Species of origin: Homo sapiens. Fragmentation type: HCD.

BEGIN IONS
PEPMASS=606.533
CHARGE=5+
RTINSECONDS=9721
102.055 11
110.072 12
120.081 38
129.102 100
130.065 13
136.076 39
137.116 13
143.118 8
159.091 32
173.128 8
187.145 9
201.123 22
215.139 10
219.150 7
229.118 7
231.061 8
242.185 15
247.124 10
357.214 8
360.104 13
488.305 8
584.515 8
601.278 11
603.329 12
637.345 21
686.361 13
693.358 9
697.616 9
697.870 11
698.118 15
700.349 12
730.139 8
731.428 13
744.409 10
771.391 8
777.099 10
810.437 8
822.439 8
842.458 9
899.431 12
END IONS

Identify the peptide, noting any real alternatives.
LKDDEVAQLKKSADTLWDIQKDLKDL
Match confidence: confident

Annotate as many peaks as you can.
immonium E at 102.055, immonium W at 159.091, y2-H2O at 229.118, b2 at 242.185, y2 at 247.124, b3 at 357.214, internal DDE at 360.104, y4 at 488.305, b5 at 601.278, y5 at 603.329, y10²⁺ at 637.345, b18³⁺ at 686.361, b6 at 700.349, y6 at 731.428, y12²⁺ at 744.409, b7 at 771.391, y20³⁺ at 777.099, y7-NH3 at 842.458, b8 at 899.431

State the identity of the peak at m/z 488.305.
m/z 488.305 is due to y4, that is, the last 4 residues (LKDL), charge 1+.

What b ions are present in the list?
b2, b3, b5, b6, b7, b8 and b18.

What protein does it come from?
L-lactate dehydrogenase B chain (LDHB, P07195), residues 309 to 334.

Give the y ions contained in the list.
y2, y4, y5, y6, y10, y12 and y20.